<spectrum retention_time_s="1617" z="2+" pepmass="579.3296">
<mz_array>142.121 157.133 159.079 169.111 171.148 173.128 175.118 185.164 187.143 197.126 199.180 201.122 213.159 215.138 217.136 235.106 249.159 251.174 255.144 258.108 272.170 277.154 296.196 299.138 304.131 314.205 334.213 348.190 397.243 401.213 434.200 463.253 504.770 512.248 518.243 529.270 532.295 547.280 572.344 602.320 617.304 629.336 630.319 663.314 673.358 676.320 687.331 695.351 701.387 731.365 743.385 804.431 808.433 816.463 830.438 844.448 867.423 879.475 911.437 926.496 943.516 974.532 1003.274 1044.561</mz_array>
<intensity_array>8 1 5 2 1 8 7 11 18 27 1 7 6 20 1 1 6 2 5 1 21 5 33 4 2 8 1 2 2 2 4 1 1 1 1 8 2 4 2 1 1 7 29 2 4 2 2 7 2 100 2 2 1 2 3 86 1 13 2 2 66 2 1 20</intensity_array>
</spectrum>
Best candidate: ITVITTQEPR 0.99
PTMs: none | Matched intensity: 81% | Precursor neutral mass: 1156.645 Da | Stretches of unproven order: none
Fragment ions: 175.118 is y(1), 272.170 is y(2), 401.213 is y(3), 529.270 is y(4), 630.319 is y(5), 731.365 is y(6), 844.448 is y(7), 943.516 is y(8), 1044.561 is y(9), 215.138 is b(2), 314.205 is b(3), 255.144 is y(2)-NH3, 512.248 is y(4)-NH3, 926.496 is y(8)-NH3, 463.253 is y(8)-H2O 2+, 197.126 is b(2)-H2O, 296.196 is b(3)-H2O, 187.143 is a(2), 173.128 is int. TV-CO, 185.164 is int. VI-CO, 201.122 is int. TV, 213.159 is int. VI, 258.108 is int. QE

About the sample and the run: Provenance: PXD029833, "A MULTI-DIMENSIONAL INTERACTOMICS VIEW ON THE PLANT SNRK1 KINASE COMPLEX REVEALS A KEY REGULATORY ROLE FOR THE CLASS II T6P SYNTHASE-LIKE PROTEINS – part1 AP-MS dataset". Sample species: Arabidopsis thaliana. The protease used was trypsin.